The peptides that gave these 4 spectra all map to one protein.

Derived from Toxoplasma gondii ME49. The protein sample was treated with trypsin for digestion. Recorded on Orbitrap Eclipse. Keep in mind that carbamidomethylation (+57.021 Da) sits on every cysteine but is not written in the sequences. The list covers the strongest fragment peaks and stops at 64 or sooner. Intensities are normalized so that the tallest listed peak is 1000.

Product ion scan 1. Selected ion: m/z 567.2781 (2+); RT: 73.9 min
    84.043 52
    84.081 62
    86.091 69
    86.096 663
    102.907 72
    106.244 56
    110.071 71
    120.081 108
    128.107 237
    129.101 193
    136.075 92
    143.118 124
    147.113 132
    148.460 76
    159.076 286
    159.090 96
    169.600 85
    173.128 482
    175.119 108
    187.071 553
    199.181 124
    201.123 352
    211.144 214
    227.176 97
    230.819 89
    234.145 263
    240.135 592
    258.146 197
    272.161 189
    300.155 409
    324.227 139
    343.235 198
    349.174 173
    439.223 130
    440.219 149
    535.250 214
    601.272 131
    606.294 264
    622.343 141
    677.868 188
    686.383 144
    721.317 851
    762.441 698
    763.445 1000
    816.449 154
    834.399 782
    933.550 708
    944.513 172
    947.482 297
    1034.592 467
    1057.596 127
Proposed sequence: DALLDAWDSK - 99%
Interpreted peaks: y1 = 147.113; y2 = 234.145; y3 = 349.174; y4 = 535.250; y5 = 606.294; y6 = 721.317; y7 = 834.399; y8 = 947.482; b2 = 187.071; b3 = 300.155; y1-H2O = 129.101; a2 = 159.076; a3 = 272.161; immonium K-NH3 = 84.081; immonium L/I = 86.096; immonium W = 159.090

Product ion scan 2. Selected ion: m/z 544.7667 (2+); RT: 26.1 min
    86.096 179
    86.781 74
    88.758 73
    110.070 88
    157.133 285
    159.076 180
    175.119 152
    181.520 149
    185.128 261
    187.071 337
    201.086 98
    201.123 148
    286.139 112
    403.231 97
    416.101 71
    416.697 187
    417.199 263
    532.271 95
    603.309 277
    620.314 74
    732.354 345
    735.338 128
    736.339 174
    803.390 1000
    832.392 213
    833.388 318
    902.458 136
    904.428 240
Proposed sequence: DAVAEAEVER - 99%
Interpreted peaks: y1 = 175.119; y3 = 403.231; y4 = 532.271; y5 = 603.309; y6 = 732.354; y7 = 803.390; y8 = 902.458; b2 = 187.071; b3 = 286.139; a2 = 159.076; internal-AE = 201.086

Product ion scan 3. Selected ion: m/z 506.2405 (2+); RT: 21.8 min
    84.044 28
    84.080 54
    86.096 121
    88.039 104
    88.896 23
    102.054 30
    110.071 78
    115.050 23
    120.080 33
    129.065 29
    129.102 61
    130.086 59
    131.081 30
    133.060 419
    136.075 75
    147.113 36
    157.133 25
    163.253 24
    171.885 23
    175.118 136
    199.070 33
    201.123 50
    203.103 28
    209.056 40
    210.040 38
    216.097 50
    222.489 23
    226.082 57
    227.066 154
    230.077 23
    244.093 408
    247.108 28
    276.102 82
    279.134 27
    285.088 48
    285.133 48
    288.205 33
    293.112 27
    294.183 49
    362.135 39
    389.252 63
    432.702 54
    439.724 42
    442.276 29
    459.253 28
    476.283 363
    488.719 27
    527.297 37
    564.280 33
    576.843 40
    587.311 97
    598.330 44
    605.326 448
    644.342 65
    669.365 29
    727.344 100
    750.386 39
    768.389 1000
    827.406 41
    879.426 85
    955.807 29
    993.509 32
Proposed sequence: DQYESTLR - 99%
Interpreted peaks: y1 = 175.118; y2 = 288.205; y3 = 389.252; y4 = 476.283; y5 = 605.326; y6 = 768.389; b2 = 244.093; y4-NH3 = 459.253; y5-H2O = 587.311; y6-H2O = 750.386; y7-NH3 = 879.426; y7-H2O++ = 439.724; b2-H2O = 226.082; b2-NH3 = 227.066; a1 = 88.039; a2 = 216.097; internal-YE = 293.112; immonium E-H2O = 84.044; immonium L/I = 86.096; immonium E = 102.054; immonium Y = 136.075

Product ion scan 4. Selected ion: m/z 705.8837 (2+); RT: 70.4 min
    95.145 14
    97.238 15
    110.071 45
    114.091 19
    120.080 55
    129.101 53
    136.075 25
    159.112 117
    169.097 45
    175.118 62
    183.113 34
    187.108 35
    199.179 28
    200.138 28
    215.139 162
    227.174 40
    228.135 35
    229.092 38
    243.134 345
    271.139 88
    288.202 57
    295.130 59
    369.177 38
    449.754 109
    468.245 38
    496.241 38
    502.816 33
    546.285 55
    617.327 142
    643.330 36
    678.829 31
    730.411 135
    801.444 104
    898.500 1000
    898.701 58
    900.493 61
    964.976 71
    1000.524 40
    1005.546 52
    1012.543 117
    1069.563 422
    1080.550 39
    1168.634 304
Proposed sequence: LEVGNPALAEELR - 99%
Interpreted peaks: y1 = 175.118; y2 = 288.202; y4 = 546.285; y5 = 617.327; y6 = 730.411; y7 = 801.444; y8 = 898.500; y8++ = 449.754; y9 = 1012.543; y10 = 1069.563; y11 = 1168.634; b2 = 243.134; b5-NH3 = 496.241; a2 = 215.139; internal-PA = 169.097; internal-VGN = 271.139

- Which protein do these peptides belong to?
  Utp14 (TGME49_205500, S8GN30).

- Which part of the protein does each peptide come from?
  LEVGNPALAEELR (486-498), DAVAEAEVER (679-688), DQYESTLR (965-972), DALLDAWDSK (1017-1026).

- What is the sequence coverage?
  4% of the protein: 41 of 1037 residues.